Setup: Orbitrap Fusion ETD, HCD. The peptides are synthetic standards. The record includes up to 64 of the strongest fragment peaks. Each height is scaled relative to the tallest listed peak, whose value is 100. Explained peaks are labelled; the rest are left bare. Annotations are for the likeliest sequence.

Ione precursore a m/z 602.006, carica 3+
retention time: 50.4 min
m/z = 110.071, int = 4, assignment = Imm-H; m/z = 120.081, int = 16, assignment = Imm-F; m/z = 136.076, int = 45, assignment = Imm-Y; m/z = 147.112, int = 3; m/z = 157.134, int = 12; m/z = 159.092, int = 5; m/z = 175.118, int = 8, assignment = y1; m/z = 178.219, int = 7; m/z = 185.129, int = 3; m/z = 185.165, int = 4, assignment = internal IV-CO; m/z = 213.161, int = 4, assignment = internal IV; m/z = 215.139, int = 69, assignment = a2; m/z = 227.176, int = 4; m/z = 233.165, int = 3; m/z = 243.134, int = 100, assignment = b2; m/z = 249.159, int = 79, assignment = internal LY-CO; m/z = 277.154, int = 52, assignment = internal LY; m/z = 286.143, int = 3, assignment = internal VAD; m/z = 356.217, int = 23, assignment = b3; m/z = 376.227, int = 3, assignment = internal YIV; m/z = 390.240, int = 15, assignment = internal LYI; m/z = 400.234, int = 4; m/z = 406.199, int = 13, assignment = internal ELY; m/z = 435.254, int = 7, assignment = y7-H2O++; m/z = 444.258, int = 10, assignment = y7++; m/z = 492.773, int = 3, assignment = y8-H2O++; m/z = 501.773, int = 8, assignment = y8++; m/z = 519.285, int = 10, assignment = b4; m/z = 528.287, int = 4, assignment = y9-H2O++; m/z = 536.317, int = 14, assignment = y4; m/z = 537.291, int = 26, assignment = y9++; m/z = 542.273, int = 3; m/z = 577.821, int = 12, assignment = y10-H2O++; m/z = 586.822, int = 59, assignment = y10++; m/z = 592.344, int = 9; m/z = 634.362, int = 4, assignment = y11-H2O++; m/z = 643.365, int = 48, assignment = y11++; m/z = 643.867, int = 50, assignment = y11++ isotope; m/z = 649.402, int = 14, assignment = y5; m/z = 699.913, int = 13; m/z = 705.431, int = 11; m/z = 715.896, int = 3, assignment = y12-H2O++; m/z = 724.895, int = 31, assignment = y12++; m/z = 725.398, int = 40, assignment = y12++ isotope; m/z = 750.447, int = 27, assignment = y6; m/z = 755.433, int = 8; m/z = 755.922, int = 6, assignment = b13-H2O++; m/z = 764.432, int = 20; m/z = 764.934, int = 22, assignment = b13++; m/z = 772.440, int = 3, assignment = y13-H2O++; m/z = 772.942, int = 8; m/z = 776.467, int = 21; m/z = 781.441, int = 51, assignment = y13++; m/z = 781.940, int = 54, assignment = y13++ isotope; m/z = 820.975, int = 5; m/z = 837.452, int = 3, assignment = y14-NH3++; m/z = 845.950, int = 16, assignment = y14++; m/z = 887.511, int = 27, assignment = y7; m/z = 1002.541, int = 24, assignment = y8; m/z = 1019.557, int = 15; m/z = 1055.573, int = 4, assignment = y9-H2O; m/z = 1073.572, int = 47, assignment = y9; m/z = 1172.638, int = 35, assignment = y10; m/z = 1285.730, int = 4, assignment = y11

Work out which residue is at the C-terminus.
It is arginine (R).

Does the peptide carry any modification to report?
No, nothing to report.

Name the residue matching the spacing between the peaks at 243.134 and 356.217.
The spacing of 113.083 matches leucine or isoleucine (L/I), whose residue mass is 113.084.

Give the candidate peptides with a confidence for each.
LELYIVADHTLFLTR (secure)

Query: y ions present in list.
y1, y4, y5, y6, y7, y8, y9, y10, y11, y12, y13 and y14.